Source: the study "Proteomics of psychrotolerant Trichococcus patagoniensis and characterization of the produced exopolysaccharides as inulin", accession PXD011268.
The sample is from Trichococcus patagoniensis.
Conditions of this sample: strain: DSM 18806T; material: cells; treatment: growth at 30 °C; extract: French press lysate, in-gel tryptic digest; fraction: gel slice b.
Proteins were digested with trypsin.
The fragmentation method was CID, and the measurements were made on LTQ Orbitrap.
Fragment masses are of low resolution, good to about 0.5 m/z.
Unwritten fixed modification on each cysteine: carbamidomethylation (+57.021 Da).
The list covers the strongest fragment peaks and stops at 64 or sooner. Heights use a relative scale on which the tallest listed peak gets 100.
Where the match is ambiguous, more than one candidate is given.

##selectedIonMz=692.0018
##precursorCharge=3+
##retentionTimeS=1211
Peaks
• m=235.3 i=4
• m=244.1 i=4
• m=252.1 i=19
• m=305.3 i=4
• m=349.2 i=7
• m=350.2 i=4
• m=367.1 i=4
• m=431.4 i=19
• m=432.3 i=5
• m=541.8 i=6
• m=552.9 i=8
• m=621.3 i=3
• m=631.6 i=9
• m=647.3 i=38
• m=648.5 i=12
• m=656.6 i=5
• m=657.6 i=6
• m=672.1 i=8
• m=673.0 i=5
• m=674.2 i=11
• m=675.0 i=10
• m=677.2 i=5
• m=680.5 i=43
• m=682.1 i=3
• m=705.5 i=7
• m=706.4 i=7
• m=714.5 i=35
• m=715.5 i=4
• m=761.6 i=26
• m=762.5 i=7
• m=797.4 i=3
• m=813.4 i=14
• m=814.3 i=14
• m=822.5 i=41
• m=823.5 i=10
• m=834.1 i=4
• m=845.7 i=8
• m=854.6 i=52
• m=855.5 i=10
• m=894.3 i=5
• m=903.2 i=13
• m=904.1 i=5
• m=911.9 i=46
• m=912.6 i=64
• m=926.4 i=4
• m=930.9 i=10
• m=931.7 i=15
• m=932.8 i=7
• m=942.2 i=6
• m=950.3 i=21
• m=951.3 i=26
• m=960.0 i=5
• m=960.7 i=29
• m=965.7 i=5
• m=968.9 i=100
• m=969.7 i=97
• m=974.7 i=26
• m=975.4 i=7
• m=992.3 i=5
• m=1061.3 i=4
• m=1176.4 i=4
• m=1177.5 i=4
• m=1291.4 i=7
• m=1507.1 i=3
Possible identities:
1. HNDGEFIIRTEDTDQKR - 99%
Modified residues: none
Chemical formula: C86H136N28O32
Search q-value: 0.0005
Species: Trichococcus patagoniensis
Labelled peaks:
* 431.4 = y3 +QKR
* 647.3 = y5 +TD
* 631.6 = y10^2
* 761.6 = y12^2 +FI
* 854.6 = y14^2 +GE
* 911.9 = y15^2 +D
* 968.9 = y16^2 +N
* 252.1 = b2 +HN
* 367.1 = b3 +D
* 813.4 = b7
* 926.4 = b8 +I
* 541.8 = b9^2 +R
* 714.5 = b12^2 +TED
* 822.5 = b14^2 +TD
* 950.3 = b16^2 +QK
* 903.2 = y15-18^2
* 960.0 = y16-18^2
* 349.2 = b3-18
* 432.3 = y3 iso1
* 648.5 = y5 iso1